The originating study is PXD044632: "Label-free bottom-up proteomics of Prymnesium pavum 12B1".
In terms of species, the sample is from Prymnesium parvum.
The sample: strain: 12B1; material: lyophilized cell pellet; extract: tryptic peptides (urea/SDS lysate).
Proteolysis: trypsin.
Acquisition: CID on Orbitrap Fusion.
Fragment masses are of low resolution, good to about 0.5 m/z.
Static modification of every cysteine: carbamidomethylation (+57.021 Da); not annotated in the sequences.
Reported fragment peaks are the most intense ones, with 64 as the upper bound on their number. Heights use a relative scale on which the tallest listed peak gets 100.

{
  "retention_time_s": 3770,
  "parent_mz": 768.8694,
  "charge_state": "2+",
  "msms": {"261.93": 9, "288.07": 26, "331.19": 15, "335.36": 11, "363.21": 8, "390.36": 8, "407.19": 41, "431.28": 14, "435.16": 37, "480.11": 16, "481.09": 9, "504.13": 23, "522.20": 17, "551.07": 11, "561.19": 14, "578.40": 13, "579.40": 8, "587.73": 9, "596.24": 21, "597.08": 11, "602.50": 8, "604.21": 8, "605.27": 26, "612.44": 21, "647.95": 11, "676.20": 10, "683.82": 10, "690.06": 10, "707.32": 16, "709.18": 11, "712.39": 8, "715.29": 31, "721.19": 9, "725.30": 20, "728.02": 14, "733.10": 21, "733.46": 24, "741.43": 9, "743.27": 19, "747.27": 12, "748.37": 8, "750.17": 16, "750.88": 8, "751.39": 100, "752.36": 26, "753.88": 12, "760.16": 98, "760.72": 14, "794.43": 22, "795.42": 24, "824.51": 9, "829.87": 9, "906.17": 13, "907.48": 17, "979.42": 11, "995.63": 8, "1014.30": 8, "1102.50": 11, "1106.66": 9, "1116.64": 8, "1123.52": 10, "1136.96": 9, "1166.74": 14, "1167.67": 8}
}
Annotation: y4 at 431.28 | y5-NH3 at 561.19 | y5 at 578.40 | y12²⁺ at 647.95 | y6 at 707.32 | b8-H2O at 725.30 | b8 at 743.27 | precursor-H2O²⁺ at 760.16 | y7 at 794.43 | y8 at 907.48 | b11 at 1106.66
Peptide call: NGASQTAISEFGQAR
Probability: 0.99
Modifications: none; Elemental formula: C63H101N21O24; Calculated monoisotopic mass: 1535.7328 Da; Error: -5.6 ppm; Backbone bonds with an ion: 6 of 14; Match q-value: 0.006; Protein match: CBS domain-containing protein (AB1Y20_007194, A0AB34IWR9); Position in protein: 86-100; Species: Prymnesium parvum